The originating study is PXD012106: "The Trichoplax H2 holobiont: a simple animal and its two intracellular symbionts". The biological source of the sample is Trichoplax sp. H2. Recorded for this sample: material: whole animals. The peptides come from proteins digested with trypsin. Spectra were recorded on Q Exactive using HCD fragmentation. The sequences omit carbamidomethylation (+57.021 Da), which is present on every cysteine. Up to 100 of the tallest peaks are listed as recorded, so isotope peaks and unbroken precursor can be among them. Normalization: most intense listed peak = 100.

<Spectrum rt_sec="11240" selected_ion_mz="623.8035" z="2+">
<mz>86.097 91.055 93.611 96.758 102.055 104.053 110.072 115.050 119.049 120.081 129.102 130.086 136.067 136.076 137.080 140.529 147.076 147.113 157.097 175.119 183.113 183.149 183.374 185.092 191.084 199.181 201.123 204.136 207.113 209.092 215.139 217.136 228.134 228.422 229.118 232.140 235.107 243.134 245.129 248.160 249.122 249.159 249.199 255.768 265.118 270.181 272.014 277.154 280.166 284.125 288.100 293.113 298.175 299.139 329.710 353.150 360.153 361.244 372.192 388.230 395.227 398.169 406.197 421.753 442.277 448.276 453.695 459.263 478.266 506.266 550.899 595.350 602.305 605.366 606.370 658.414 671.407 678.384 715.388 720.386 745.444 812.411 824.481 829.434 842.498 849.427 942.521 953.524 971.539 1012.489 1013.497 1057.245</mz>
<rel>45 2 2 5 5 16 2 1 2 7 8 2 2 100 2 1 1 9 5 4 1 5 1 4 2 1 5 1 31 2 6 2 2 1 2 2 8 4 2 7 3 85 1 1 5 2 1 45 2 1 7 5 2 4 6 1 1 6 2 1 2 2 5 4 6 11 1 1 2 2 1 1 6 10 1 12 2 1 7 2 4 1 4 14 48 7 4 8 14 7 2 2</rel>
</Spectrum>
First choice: AYYEDPFLTK (prob. 99%)
Error: +0.6 ppm | Backbone bonds with an ion: 7 of 9 | Precursor neutral mass: 1245.592 Da | Order not shown by the fragments: A1-Y2, P6-F7
Marked peaks: 86.10 -> L/I immonium, 102.06 -> E immonium, 120.08 -> F immonium, 129.10 -> y1-H2O, 130.09 -> y1-NH3, 136.08 -> Y immonium, 137.08 -> Y immonium isotope, 147.11 -> y1, 207.11 -> a2, 235.11 -> b2, 248.16 -> y2, 360.15 -> int(DPF), 361.24 -> y3, 398.17 -> b3, 605.37 -> y5, 606.37 -> y5 isotope, 720.39 -> y6, 849.43 -> y7, 1012.49 -> y8, 1013.50 -> y8 isotope
Probable co-eluting peptide: SSMINLCPIGR [z=2] - 175.12 -> y1, 232.14 -> y2, 442.28 -> y4, 602.31 -> y5, 715.39 -> y6, 829.43 -> y7, 942.52 -> y8